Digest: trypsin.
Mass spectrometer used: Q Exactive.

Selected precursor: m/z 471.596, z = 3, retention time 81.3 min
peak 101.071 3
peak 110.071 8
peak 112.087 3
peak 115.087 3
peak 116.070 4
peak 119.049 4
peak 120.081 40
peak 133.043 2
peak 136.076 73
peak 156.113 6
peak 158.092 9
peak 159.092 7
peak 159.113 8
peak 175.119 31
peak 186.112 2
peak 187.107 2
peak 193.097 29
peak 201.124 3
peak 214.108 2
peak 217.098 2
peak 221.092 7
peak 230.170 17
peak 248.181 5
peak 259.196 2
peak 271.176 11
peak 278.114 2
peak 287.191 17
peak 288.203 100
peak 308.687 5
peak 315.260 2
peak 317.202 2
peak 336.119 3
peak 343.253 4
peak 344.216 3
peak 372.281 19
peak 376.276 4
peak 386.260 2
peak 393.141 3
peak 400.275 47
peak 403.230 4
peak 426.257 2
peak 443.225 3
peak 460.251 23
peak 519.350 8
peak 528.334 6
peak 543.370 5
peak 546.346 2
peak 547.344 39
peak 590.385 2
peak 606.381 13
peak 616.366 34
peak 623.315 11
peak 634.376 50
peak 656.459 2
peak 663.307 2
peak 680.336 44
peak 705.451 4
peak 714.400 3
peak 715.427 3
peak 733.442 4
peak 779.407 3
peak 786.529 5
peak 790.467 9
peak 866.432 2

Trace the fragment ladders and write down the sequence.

Precursor (3+) at m/z 471.596: neutral mass 1411.766 Da.

With water plus a proton (19.018) as the starting point, the y ladder from the C-terminus reads:
y1 175.119: +156.101 = R
y2 288.203: +113.084 = L/I
y3 403.230: +115.027 = D
y4 460.251: +57.021 = G
y5 623.315: +163.064 = Y
y6 680.336: +57.021 = G
y7 779.407: +99.071 = V
y8 866.432: +87.025 = S
What is left from the last y ion to MH+: 546.34 = a gap (residues unknown)

The b series is read from the N-terminus and starts from a proton (1.007):
b1 287.191: +286.184 = G with the terminal +229.16
b2 400.275: +113.084 = L/I
b3 547.344: +147.069 = F
b4 634.376: +87.032 = S
b5 733.442: +99.066 = V
b6 790.467: +57.025 = G

Peptide match (tmt)-GIFSVGYGDLR; calc. mass 1411.766 Da. The mass differences alone cannot distinguish L from I.

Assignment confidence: 99%
Matched peaks:
112.087,imm R-NH3
120.081,imm F
136.076,imm Y
158.092,y1-NH3
159.113,internal SV-CO
175.119,y1
187.107,internal SV
193.097,internal GY-CO
221.092,internal GY
230.170,whole tag
259.196,a1
271.176,y2-NH3
278.114,internal GYG
287.191,b1
288.203,y2
336.119,internal YGD
372.281,a2
393.141,internal GYGD
400.275,b2
403.230,y3
443.225,y4-NH3
460.251,y4
519.350,a3
547.344,b3
606.381,a4
616.366,b4-H2O
623.315,y5
634.376,b4
663.307,y6-NH3
680.336,y6
705.451,a5
715.427,b5-H2O
733.442,b5
779.407,y7
790.467,b6
866.432,y8